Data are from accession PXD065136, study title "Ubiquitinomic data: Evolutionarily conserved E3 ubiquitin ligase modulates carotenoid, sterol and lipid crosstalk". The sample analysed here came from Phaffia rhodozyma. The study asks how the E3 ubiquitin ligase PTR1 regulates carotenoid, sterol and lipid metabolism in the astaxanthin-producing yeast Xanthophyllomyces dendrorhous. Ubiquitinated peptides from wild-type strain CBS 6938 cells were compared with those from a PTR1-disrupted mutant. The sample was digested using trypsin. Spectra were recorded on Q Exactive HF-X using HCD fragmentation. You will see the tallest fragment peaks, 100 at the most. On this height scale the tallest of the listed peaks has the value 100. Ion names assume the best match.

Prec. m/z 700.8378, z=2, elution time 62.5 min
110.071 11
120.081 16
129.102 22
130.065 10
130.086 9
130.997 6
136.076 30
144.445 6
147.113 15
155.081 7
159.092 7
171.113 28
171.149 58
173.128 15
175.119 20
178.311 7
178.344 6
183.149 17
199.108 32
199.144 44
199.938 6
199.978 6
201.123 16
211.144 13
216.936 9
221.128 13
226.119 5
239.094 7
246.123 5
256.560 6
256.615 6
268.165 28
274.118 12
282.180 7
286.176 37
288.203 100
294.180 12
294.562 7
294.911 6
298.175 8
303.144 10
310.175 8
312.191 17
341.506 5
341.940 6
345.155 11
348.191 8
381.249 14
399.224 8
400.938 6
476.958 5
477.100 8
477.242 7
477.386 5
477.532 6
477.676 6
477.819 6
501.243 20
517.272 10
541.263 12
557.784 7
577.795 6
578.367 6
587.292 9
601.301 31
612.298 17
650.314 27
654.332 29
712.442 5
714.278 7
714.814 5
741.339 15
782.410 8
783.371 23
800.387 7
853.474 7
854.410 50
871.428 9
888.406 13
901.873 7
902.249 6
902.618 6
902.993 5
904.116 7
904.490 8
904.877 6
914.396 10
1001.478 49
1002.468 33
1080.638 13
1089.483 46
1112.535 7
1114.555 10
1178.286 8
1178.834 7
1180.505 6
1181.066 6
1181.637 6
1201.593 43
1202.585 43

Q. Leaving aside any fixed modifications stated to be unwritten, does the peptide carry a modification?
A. No.

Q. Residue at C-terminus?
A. K, lysine.

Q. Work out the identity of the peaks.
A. 147.113 is y1 +K; 310.175 is y2 +Y; 541.263 is y5 +GSS; 612.298 is y6 +A; 741.339 is y7 +E; 888.406 is y8 +F; 1089.483 is y10 +SN; 650.314 is y12^2 +PL; 199.108 is b2 +TP; 312.191 is b3 +L; 399.224 is b4 +S; 129.102 is y1-H2O; 130.086 is y1-NH3; 294.180 is b3-H2O; 171.113 is a2; 298.175 is int PLS; 120.081 is immonium F; 136.076 is immonium Y

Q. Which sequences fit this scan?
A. TPLSNFEAGSSYK
Confidence in the match: high, 99%
Other possibilities: none close

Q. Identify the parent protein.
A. Isoleucine--tRNA ligase, cytoplasmic (A0A0F7SKY3), residues 189 to 201.

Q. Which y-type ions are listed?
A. y1, y2, y5, y6, y7, y8, y10 and y12.

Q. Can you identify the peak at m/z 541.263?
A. Peak at m/z 541.263, assigned y5: the last 5 residues (GSSYK), charge 1+.

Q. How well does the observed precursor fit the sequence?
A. The computed m/z is 700.8383; the error is therefore -0.7 ppm.